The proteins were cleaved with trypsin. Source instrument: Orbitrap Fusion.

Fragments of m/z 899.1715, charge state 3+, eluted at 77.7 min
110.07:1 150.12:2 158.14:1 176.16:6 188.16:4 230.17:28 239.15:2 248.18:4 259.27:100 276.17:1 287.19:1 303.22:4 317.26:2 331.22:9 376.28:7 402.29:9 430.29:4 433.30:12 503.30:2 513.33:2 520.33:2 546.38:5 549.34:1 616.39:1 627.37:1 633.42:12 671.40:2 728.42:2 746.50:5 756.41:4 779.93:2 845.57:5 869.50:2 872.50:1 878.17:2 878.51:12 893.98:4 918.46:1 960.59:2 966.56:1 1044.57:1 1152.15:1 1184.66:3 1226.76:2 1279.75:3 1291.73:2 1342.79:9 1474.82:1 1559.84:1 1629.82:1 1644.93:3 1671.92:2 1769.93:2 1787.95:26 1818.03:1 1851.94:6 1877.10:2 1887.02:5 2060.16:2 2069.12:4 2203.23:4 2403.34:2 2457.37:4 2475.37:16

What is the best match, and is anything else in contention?
(+229.16)-TVM(+15.99)NELK(+229.16)DC(+57.02)GLDVISIGK(+229.16) (firm)

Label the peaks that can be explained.
y(1) (376.28), y(2) (433.30), y(3) (546.38), y(4) (633.42), y(5) (746.50), y(6) (845.57), y(7) (960.59), b(1) (331.22), b(2) (430.29), y(4)-17 (616.39), b(3)-64 (513.33), b(4)-64 (627.37), b(5)-64 (756.41), b(6)-64 (869.50), b(7)-64 (1226.76), b(11)-64 (1671.92), a(1) (303.22), a(2) (402.29), intact tag (230.17)

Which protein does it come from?
Phosphopentomutase (drm, P46353), residues 225 to 242.

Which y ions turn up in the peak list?
y1, y2, y3, y4, y5, y6 and y7.

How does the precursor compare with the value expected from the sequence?
Calculation gives m/z 899.1708, hence an error of +0.8 ppm.